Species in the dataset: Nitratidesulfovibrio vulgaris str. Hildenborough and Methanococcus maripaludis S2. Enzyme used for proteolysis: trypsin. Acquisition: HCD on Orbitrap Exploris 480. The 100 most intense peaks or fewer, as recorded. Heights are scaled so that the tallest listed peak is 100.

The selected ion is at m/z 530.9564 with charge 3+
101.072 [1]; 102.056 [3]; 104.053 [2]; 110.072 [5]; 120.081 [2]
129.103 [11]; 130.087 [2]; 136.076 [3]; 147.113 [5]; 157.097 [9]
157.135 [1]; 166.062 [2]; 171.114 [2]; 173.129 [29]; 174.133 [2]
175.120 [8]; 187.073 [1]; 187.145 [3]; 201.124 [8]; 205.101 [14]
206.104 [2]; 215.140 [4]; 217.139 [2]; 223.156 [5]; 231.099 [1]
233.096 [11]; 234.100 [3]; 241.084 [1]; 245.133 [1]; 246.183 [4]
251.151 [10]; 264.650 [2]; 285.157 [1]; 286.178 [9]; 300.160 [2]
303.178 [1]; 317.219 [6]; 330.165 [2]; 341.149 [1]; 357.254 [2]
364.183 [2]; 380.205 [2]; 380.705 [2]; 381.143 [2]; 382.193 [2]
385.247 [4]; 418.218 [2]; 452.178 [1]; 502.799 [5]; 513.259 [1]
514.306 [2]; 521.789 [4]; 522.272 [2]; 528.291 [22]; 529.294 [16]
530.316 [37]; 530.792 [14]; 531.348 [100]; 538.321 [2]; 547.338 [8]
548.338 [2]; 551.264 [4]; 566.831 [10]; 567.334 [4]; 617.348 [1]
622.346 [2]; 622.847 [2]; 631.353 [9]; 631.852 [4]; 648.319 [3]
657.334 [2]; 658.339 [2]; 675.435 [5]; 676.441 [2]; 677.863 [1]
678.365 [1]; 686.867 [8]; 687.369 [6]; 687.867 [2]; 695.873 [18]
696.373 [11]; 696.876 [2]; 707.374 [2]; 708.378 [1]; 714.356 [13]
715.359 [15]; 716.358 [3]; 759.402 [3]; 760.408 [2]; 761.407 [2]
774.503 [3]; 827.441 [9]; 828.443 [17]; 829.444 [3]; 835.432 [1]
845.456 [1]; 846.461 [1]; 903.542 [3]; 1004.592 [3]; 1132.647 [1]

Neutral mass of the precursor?
1589.847 Da, where the mass equals 3 times (m/z − 1.00728).

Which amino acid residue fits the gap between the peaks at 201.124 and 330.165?
Gap 129.041: glutamate (E), residue mass 129.043.

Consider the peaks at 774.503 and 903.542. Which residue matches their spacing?
The residue mass of glutamate (E) is 129.043, which matches the gap of 129.039.

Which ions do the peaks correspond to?
175.120 y1, 547.338 y4, 675.435 y5, 774.503 y6, 903.542 y7, 1004.592 y8, 502.799 y8++, 538.321 y9++, 1132.647 y10, 566.831 y10++, 631.353 y11++, 695.873 y12++, 201.124 b2, 330.165 b3, 622.346 y11-H2O++, 686.867 y12-H2O++, 173.129 a2, 102.056 imm(E), 120.081 imm(F), 174.133 a2 iso1, 548.338 y4 iso1, 567.334 y10++ iso1, 622.847 y11-H2O++ iso1, 631.852 y11++ iso1, 676.441 y5 iso1, 687.369 y12-H2O++ iso1, 687.867 y12-H2O++ iso2, 696.373 y12++ iso1, 696.876 y12++ iso2

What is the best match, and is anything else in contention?
  SLEEGATEVKPFKR (very high, 99%)
Likely co-fragmented peptide: TMLGEPGAAGR [z=2] - 233.096 b2, 303.178 y3, 528.291 y6, 657.334 y7, 714.356 y8, 827.441 y9